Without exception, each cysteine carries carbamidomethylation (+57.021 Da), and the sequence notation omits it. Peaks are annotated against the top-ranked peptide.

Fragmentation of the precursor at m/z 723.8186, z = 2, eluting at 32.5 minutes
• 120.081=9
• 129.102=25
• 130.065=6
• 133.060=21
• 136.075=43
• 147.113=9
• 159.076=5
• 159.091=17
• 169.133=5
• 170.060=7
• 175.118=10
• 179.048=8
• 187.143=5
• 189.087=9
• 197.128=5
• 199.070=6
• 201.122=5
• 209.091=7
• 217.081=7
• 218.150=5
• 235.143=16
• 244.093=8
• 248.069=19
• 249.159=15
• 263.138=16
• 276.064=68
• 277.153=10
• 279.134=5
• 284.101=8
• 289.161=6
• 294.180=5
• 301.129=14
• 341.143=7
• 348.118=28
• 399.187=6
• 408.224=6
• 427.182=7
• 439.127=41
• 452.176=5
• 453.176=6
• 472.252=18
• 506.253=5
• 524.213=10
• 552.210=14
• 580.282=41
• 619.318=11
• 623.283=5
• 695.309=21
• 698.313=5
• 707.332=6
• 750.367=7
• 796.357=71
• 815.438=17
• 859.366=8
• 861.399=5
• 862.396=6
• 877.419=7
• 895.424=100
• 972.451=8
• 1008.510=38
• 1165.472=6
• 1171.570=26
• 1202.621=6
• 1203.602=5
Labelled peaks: 175.118 is y1 +R; 289.161 is y3 +GG; 580.282 is y6 +GFS; 695.309 is y7 +D; 796.357 is y8 +T; 895.424 is y9 +V; 1008.510 is y10 +I; 1171.570 is y11 +Y; 276.064 is b2 +N[+0.9840]C; 439.127 is b3 +Y; 552.210 is b4 +I; 877.419 is y9-H2O; 248.069 is a2; 524.213 is a4; 189.087 is internal TD-CO; 199.070 is internal TD-H2O; 201.122 is internal VT; 217.081 is internal TD; 249.159 is internal YI-CO; 277.153 is internal YI; 120.081 is immonium F; 136.075 is immonium Y
Candidate: N[+0.9840]CYIVTDGFSGGR
Reliability: firm
Modifications: deamidation on N1 | Formula: C61H91N17O22S | Error: -1.3 ppm | Bond coverage: 8 of 12 | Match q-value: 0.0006 | Residues whose order the peaks leave open: N1-C2, G8-S10

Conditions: The origin of the sample is Arabidopsis thaliana. Conditions of this sample: strain: Col-0; genotype: wild type; material: thylakoid stroma lamellae fraction. The protease used was trypsin. Instrument: Q Exactive (fragmentation by HCD).